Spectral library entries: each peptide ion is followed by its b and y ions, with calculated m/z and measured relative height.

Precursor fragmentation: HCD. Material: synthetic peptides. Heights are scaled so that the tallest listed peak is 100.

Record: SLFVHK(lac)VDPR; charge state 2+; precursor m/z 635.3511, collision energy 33
<peaks>
[175.12,16%] y1
[201.12,5%] b2
[272.17,100%] y2
[348.19,7%] b3
[387.20,1%] y3
[412.22,1%] y6++
[447.26,2%] b4
[486.27,1%] y4
[535.29,1%] y8++
[584.32,8%] b5
[686.38,3%] y5
[784.44,9%] b6
[823.44,7%] y6
[883.50,4%] b7
[922.51,3%] y7
[998.53,19%] b8
[1069.58,2%] y8
</peaks>

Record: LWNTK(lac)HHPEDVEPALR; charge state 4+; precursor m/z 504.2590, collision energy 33
<peaks>
[175.12,19%] y1
[228.65,29%] y4++
[288.20,12%] y2
[300.17,11%] b2
[359.24,25%] y3
[414.21,2%] b3
[444.21,4%] b10+++
[456.29,100%] y4
[513.27,1%] y9++
[515.26,1%] b4
[576.28,2%] b14+++
[581.80,1%] y10++
[585.34,3%] y5
[608.30,8%] b9++
[665.81,74%] b10++
[684.40,1%] y6
[715.35,20%] b11++
[779.87,7%] b12++
[799.43,1%] y7
[852.44,2%] b6
[989.50,7%] b7
[1025.53,2%] y9
[1330.62,1%] b10
</peaks>

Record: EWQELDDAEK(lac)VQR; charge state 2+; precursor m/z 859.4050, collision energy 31
<peaks>
[175.12,34%] y1
[303.18,43%] y2
[316.13,27%] b2
[402.25,42%] y3
[444.19,23%] b3
[573.23,18%] b4
[602.36,22%] y4
[686.31,3%] b5
[701.84,1%] y11++
[731.40,24%] y5
[794.88,1%] y12++
[801.34,2%] b6
[802.44,48%] y6
[916.37,1%] b7
[917.47,47%] y7
[987.41,1%] b8
[1032.50,100%] y8
[1145.58,70%] y9
[1274.62,43%] y10
[1402.68,16%] y11
</peaks>

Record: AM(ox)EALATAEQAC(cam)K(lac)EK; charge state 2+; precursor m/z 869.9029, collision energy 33
<peaks>
[147.11,21%] y1
[219.08,71%] b2
[276.16,19%] y2
[348.12,100%] b3
[419.16,79%] b4
[476.27,34%] y3
[532.24,17%] b5
</peaks>

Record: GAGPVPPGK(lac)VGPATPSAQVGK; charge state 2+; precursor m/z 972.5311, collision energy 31
<peaks>
[147.11,8%] y1
[186.09,2%] b3
[204.13,13%] y2
[283.14,6%] b4
[303.20,16%] y3
[382.21,19%] b5
[431.26,6%] y4
[478.26,1%] y10++
[479.26,4%] b6
[502.30,2%] y5
[576.31,1%] b7
[629.84,3%] b14++
[633.34,1%] b8
[656.37,1%] y13++
[686.38,18%] y7
[733.40,2%] y15++
[781.93,100%] y16++
[787.43,2%] y8
[833.45,5%] b9
[908.50,3%] y19++
[932.52,4%] b10
[1012.54,21%] y11
[1111.61,10%] y12
[1258.68,6%] b14
[1311.73,2%] y13
[1368.75,4%] y14
[1465.80,5%] y15
[1562.85,28%] y16
</peaks>

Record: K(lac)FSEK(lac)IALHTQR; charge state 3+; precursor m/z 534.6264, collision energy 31
<peaks>
[175.12,47%] y1
[271.15,15%] y4++
[303.18,18%] y2
[327.69,4%] y5++
[348.19,30%] b2
[363.21,3%] y6++
[382.69,7%] b5++
[404.23,41%] y3
[419.75,6%] y7++
[435.22,14%] b3
[439.24,4%] b6++
[519.81,24%] y8++
[531.30,4%] b8++
[541.28,55%] y4
[564.27,15%] b4
[584.33,9%] y9++
[627.84,100%] y10++
[654.37,60%] y5
[701.38,40%] y11++
[725.41,71%] y6
[764.38,12%] b5
[838.49,46%] y7
[877.47,4%] b6
[948.50,2%] b7
[1038.61,5%] y8
[1167.65,4%] y9
</peaks>

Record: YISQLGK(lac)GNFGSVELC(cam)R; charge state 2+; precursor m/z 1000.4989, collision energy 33
<peaks>
[175.12,100%] y1
[277.15,95%] b2
[364.19,30%] b3
[492.25,33%] b4
[605.33,17%] b5
[820.40,25%] y7
[1138.53,54%] y10
[1338.65,21%] y11
[1395.67,90%] y12
</peaks>

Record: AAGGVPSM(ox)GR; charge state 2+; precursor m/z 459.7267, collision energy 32
<peaks>
[143.08,21%] b2
[175.12,2%] y1
[200.10,4%] b3
[232.14,1%] y2
[257.12,31%] b4
[282.13,22%] y5++
[331.67,1%] y6++
[356.19,11%] b5
[360.18,1%] y7++
[379.18,1%] y3
[388.69,1%] y8++
[453.25,1%] b6
[466.21,2%] y4
[540.28,1%] b7
[563.26,100%] y5
[662.33,3%] y6
[687.31,1%] b8
[719.35,3%] y7
[776.37,18%] y8
[847.41,1%] y9
</peaks>